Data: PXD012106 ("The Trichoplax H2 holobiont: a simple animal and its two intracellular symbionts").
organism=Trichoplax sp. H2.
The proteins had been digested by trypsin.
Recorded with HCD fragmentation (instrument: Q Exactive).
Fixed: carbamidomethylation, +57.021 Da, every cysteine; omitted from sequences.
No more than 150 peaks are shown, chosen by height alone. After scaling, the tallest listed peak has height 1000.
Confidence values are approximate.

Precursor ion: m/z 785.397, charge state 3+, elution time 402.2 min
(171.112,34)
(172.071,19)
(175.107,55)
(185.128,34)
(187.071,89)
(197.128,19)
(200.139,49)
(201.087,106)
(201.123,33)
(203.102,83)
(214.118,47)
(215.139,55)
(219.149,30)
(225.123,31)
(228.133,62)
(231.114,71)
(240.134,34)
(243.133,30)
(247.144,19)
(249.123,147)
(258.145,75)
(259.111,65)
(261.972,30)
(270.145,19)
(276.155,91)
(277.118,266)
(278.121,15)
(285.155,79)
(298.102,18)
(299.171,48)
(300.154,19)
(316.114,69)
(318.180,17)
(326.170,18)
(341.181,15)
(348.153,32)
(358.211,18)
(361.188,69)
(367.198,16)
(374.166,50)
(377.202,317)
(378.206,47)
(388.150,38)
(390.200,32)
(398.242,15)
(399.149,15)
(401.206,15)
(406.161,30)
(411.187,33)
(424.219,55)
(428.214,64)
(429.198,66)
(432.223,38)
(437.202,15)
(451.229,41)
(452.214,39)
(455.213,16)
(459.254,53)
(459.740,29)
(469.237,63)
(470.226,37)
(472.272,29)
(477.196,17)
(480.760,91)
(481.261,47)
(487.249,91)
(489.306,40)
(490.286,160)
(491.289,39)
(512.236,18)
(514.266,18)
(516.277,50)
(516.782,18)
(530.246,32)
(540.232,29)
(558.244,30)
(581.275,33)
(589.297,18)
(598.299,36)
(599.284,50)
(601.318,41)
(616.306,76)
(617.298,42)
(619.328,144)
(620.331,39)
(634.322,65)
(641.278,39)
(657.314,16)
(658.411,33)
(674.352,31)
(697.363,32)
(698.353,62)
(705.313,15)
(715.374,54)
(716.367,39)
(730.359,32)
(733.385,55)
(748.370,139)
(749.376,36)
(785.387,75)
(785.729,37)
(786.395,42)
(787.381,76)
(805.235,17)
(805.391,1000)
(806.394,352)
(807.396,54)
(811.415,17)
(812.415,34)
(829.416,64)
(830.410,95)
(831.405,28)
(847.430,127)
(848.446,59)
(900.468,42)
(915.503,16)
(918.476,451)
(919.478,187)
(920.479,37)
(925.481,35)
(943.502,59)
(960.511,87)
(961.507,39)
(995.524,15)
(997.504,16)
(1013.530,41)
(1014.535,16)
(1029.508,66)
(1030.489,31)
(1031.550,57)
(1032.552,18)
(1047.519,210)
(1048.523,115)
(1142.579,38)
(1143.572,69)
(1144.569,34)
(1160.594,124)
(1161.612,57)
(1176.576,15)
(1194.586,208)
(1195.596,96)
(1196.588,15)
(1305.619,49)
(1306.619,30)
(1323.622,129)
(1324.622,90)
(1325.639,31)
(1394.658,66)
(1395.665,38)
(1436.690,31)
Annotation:
171.112  GL internal
172.071  NG internal
175.107  a2
185.128  LA internal
187.071  GE internal
197.128  LT-18 internal
200.139  NL-28 internal
201.087  AE internal
203.102  b2
214.118  VN internal
215.139  LT internal
219.149  FV-28 internal
225.123  EL-18 internal
228.133  NL internal
243.133  EL internal
247.144  FV internal
249.123  EF-28 internal
258.145  y2-18
276.155  y2
277.118  EF internal
278.121  EF internal 13C
285.155  NGL internal
298.102  GEE-18 internal
299.171  NLA internal
300.154  ELG internal
316.114  GEE internal
318.180  GLF internal
348.153  AEF internal
361.188  FVN internal
374.166  b4
377.202  y3
378.206  y3 13C
388.150  EFE-18 internal
390.200  FEL internal
406.161  EFE internal
428.214  NLAE internal
429.198  ELGE internal
432.223  NGLF internal
451.229  y8-17^2
459.254  a5
459.740  y8^2
469.237  b5-18
470.226  b5-17
472.272  y4-18
477.196  AEFE internal
487.249  b5
490.286  y4
491.289  y4 13C
601.318  y5-18
616.306  b6-18
619.328  y5
620.331  y5 13C
634.322  b6
715.374  b7-18
730.359  y6-18
733.385  b7
748.370  y6
749.376  y6 13C
787.381  y7-18
805.391  y7
806.394  y7 13C
807.396  y7 13C2
829.416  b8-18
847.430  b8
900.468  y8-18
918.476  y8
919.478  y8 13C
920.479  y8 13C2
960.511  b9
961.507  b9 13C
1013.530  b10-18
1014.535  b10-18 13C
1029.508  y9-18
1030.489  y9-17
1031.550  b10
1032.552  b10 13C
1047.519  y9
1048.523  y9 13C
1142.579  b11-18
1143.572  b11-17
1144.569  b11-17 13C
1160.594  b11
1176.576  y10-18
1194.586  y10
1195.596  y10 13C
1305.619  y11-18
1306.619  y11-18 13C
1323.622  y11
1324.622  y11 13C
1394.658  y12
1395.665  y12 13C
1436.690  b13
Peptide candidates:
1. TTNGLFVNLAEFELGEELTEK, confident
PTMs: none
Share of listed intensity explained: 80%
Protein: Uncharacterized protein (TRIADDRAFT_59086, B3S4H4)
Protein positions: 56-76
Observed mass: 2353.169 Da
Residues whose order the peaks leave open: N3-G4, E20-K21